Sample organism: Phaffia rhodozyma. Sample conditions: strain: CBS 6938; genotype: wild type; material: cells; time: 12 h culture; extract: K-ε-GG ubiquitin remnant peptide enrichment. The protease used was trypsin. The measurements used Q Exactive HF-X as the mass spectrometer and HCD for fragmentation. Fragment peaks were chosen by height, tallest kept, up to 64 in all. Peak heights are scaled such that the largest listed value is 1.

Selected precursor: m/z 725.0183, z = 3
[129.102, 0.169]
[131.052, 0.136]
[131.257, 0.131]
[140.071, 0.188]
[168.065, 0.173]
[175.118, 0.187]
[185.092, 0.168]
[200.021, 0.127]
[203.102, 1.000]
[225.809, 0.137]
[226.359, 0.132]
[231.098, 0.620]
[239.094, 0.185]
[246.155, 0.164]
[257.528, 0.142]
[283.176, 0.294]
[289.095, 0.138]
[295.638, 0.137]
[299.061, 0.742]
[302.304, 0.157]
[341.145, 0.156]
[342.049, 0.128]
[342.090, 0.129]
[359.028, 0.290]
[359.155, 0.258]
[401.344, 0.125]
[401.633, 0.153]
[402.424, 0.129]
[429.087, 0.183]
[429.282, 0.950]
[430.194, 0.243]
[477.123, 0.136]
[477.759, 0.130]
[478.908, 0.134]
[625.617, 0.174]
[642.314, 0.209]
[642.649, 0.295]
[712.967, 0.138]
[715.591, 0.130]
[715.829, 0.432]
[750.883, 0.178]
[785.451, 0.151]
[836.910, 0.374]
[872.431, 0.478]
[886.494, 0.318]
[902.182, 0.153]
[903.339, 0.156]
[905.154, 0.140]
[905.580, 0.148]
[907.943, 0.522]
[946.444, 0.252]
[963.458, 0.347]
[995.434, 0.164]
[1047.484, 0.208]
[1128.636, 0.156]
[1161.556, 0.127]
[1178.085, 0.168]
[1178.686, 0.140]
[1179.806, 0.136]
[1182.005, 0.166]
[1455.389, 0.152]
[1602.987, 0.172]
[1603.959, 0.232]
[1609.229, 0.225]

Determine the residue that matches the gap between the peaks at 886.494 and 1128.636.
gap=242.142; residue=lysine (K) with a diglycine remnant of ubiquitin; residue mass=242.138

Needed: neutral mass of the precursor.
2172.033 Da; that is (m/z − 1.00728) times 3.

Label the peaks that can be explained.
429.282: y(4), 785.451: y(7), 886.494: y(8), 1128.636: y(9), 750.883: y(12)++, 836.910: y(14)++, 872.431: y(15)++, 907.943: y(16)++, 231.098: b(2), 359.155: b(3), 430.194: b(4), 129.102: y(1)-H2O, 963.458: y(17)-NH3++, 341.145: b(3)-H2O, 203.102: a(2), 283.176: internal-PGK

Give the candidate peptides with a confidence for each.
{"TEQAAGDENEK[GG]TEVQPGKK": "near certain"}

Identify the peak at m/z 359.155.
m/z 359.155, ion b(3), the first 3 residues (TEQ), charge 1+.